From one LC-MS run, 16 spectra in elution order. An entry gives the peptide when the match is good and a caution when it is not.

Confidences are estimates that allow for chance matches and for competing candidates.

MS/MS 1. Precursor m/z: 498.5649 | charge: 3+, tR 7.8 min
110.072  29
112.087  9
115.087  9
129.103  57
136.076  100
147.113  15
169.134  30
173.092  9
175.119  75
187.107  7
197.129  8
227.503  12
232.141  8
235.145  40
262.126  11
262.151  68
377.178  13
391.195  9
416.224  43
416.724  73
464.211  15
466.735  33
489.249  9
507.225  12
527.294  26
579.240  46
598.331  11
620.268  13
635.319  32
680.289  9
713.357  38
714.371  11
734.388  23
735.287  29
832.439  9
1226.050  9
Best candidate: KNRHDENC[Carbamidomethyl]AHGR (confidence 0.60)
Interpreted peaks: 110.072 -> imm H, 112.087 -> imm R-NH3, 175.119 -> y1, 232.141 -> y2

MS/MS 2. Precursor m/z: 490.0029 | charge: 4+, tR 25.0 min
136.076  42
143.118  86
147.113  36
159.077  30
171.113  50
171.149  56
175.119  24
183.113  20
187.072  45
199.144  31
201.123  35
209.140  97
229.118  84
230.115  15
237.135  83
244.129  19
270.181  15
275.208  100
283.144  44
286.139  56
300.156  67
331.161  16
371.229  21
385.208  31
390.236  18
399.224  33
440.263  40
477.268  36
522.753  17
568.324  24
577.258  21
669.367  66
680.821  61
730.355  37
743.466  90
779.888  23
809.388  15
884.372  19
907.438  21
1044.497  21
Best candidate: no peptide assigned

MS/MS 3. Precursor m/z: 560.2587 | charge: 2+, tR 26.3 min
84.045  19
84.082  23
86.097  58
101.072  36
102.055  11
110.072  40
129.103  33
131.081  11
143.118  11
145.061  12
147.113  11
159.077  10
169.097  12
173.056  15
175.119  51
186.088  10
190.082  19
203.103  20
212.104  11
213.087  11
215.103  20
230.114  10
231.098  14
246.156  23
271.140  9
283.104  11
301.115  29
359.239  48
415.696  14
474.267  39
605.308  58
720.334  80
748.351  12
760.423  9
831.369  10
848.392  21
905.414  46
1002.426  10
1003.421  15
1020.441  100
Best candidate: no peptide assigned

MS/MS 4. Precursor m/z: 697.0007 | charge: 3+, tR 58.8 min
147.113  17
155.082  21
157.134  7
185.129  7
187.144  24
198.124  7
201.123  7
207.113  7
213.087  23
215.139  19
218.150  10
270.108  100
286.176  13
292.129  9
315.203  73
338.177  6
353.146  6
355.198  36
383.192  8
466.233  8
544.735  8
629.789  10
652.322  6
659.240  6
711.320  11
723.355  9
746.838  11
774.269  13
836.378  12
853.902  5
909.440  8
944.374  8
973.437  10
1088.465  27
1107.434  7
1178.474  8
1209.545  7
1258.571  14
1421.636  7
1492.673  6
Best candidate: none found

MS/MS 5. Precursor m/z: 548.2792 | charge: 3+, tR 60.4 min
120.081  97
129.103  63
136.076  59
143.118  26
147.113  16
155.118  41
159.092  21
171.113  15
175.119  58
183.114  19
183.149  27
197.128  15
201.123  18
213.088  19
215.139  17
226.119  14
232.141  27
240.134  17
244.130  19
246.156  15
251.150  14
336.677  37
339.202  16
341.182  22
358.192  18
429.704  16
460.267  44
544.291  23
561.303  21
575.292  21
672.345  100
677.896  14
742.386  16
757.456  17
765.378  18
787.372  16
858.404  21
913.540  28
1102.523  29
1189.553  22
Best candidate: no confident match

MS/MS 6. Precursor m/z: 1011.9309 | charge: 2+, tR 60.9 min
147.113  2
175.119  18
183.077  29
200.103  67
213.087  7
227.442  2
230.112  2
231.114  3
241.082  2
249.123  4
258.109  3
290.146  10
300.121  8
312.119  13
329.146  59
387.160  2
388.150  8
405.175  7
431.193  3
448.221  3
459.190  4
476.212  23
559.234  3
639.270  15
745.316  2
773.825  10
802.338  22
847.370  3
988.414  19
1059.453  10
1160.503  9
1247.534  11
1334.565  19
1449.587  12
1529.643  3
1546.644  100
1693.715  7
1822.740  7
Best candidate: none found

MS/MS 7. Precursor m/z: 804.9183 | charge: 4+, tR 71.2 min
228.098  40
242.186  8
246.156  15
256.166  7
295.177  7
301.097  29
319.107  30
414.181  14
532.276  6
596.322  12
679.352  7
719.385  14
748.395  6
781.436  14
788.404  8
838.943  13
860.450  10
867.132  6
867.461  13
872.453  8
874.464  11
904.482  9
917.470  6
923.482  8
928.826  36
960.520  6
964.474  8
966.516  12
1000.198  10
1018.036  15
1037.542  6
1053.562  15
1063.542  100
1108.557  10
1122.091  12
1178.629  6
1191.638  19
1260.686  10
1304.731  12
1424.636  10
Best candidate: not identified

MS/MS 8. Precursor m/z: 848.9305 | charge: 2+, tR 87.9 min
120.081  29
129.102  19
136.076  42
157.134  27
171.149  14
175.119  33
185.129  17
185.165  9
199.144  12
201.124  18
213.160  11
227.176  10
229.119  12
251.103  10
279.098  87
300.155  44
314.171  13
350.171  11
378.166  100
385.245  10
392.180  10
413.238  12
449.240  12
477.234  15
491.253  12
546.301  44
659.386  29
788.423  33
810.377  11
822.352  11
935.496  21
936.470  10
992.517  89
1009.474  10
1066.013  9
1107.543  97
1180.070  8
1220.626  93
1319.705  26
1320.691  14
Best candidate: unassigned

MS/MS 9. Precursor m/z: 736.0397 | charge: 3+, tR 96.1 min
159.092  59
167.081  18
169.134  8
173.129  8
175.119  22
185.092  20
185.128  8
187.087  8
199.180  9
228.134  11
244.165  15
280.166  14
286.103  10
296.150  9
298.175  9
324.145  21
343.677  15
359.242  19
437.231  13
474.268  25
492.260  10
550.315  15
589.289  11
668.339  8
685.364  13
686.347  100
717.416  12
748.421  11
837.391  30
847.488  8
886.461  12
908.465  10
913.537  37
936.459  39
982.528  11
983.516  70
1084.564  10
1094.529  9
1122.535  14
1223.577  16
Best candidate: unassigned

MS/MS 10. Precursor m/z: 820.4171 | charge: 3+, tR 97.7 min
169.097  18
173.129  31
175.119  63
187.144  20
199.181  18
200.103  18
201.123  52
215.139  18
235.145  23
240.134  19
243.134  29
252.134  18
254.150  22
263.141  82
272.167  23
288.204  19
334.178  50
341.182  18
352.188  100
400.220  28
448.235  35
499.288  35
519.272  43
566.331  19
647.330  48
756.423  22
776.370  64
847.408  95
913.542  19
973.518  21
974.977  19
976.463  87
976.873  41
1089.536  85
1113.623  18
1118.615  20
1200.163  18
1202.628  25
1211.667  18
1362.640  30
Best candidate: none found

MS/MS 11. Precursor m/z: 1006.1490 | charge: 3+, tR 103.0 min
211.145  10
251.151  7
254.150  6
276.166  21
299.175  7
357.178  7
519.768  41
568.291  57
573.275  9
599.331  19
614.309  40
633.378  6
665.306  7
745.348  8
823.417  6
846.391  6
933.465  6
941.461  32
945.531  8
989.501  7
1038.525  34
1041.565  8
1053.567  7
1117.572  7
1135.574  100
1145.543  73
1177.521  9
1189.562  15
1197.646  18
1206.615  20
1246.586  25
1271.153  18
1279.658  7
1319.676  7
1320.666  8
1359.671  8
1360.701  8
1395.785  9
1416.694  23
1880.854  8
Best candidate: no peptide assigned
Part of the spectrum fits: IHYALALYDEVQALGLTPDADDTATIAR (3+, m/z 1006.18): 251.151 -> b2, 933.465 -> y9, 1145.543 -> y11, 1246.586 -> y12, 1359.671 -> y13, 1416.694 -> y14

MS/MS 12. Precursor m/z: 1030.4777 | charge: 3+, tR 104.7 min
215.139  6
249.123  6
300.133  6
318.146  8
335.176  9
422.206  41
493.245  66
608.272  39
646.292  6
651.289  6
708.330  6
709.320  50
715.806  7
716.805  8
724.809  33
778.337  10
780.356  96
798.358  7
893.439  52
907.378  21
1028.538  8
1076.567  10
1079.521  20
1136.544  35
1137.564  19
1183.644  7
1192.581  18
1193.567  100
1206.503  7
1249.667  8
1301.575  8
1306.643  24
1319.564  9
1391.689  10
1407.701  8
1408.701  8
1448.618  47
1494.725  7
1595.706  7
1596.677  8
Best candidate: no reliable match

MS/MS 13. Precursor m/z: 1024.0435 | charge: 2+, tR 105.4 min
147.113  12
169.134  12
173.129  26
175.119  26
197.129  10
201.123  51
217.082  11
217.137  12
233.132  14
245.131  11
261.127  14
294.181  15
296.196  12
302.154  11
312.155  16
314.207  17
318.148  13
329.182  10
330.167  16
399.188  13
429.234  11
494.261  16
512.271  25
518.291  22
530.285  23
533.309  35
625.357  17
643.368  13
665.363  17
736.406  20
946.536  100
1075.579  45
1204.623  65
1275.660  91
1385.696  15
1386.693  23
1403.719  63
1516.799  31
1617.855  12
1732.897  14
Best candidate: unidentified
Part of the spectrum fits: SLLDTLQAEEPIAFTLER (2+, m/z 1023.54): 175.119 -> y1, 201.123 -> b2, 314.207 -> b3, 429.234 -> b4, 518.291 -> y4, 530.285 -> b5, 643.368 -> b6, 665.363 -> y5, 946.536 -> y8, 1075.579 -> y9, 1204.623 -> y10, 1275.660 -> y11, 1403.719 -> y12, 1516.799 -> y13, 1617.855 -> y14

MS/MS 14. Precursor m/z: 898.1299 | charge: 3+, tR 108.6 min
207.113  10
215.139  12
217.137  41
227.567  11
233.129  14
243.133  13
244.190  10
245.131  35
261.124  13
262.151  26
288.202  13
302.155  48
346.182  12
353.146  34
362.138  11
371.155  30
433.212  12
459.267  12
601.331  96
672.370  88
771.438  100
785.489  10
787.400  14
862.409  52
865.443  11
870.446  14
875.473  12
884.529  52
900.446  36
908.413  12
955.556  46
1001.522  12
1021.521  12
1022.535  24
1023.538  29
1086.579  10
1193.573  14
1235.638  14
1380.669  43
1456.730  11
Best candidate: none found

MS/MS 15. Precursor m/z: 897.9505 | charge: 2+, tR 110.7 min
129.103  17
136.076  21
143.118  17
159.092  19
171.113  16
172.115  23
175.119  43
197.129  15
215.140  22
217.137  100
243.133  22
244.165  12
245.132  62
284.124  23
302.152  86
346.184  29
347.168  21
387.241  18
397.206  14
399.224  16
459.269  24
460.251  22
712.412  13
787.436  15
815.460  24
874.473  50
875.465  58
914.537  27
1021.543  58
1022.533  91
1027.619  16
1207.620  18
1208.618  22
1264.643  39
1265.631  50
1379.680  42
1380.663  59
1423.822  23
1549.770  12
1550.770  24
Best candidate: none found

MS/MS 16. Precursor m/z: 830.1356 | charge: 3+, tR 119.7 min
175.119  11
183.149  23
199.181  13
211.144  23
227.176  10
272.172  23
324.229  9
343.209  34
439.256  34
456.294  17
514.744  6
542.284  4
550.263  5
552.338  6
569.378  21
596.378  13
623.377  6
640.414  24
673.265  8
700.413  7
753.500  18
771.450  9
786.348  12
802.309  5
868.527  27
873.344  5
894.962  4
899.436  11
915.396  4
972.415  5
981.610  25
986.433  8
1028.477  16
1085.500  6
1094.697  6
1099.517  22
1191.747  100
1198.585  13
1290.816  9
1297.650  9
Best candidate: not identified

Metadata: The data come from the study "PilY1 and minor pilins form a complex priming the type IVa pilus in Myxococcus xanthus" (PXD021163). The sample is from Myxococcus xanthus DK 1622. Sample conditions: strain: DK1622 derivative. The protease used was trypsin. The data come from Q Exactive.